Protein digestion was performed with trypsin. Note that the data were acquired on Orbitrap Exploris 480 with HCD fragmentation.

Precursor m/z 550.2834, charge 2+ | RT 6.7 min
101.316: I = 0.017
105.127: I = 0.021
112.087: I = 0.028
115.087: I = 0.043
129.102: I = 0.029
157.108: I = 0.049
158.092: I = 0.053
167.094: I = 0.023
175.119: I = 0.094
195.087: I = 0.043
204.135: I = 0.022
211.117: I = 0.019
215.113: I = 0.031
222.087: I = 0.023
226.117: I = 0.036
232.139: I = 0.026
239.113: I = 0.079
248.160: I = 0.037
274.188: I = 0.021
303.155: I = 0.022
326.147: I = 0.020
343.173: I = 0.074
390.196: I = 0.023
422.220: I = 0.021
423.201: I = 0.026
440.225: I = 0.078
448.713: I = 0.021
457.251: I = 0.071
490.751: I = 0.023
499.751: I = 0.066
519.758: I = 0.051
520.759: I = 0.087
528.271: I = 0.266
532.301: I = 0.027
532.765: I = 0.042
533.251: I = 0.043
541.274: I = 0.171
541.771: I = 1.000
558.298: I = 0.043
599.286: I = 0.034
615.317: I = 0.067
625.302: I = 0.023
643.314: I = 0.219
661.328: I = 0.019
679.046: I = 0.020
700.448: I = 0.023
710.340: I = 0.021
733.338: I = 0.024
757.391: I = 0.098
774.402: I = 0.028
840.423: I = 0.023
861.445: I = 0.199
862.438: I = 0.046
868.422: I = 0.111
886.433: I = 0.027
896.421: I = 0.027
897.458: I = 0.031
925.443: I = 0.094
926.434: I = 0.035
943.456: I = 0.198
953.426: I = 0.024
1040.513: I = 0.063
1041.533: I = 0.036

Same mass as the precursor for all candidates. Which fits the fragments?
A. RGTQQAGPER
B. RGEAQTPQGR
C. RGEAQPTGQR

B fits best.

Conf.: very high, 99%
Peaks accounted for:
112.09: immonium R-NH3
157.11: y1-H2O
158.09: y1-NH3
175.12: y1
215.11: y2-NH3
226.12: internal PQ
232.14: y2
326.15: b3-NH3
343.17: b3
440.23: y4-NH3
457.25: y4
541.27: precursor-H2O²⁺
541.77: precursor-NH3²⁺
558.30: y5
615.32: a6
625.30: b6-H2O
643.31: b6
757.39: y7
868.42: b8
886.43: y8
925.44: b9
926.43: y9-NH3
943.46: y9